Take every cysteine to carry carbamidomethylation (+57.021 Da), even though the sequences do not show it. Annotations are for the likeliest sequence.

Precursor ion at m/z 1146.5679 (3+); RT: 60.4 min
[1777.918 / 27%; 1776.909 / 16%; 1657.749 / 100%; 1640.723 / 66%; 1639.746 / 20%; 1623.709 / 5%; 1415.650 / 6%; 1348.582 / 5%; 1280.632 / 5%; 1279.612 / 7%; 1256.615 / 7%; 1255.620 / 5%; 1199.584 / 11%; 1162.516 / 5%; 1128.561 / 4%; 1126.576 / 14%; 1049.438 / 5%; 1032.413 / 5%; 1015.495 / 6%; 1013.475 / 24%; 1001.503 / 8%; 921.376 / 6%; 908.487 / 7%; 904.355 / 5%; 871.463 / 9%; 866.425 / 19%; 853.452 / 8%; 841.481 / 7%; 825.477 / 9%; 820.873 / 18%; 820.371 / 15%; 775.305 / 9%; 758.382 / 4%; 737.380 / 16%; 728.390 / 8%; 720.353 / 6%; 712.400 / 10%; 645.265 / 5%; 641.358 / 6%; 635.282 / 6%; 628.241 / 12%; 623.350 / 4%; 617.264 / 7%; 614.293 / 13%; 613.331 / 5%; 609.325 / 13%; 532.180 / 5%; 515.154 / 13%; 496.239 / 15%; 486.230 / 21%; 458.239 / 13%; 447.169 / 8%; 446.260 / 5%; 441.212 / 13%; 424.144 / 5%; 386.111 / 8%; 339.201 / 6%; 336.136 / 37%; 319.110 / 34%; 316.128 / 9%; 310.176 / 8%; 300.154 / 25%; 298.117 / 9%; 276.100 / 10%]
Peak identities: 310.176: y2 +YK | 496.239: y4 +GE | 609.325: y5 +L | 737.380: y6 +Q | 866.425: y7 +E | 1126.576: y9 +LF | 1255.620: y10 +E | 1415.650: y11 +C | 1657.749: y13 +QN | 720.353: y6-17 | 1639.746: y13-18 | 1640.723: y13-17 | 820.371: y13-18^2 | 820.873: y13-17^2 | 300.154: internal LGE | 532.180: internal QNCE | 1256.615: y10 isotope
Proposed sequence: DEFKPLVEEPQNLIKQNCELFEQLGEYK - 90%
Error: -1.2 ppm
Matched intensity: 44%
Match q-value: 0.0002
Taxon: Homo sapiens
Observed mass: 3436.682 Da

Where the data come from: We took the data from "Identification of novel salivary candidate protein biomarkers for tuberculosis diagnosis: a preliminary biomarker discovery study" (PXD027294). Biological source: Homo sapiens. Conditions of this sample: material: saliva. The enzyme used for digestion was trypsin. Fragmentation by HCD; spectra measured on Q Exactive.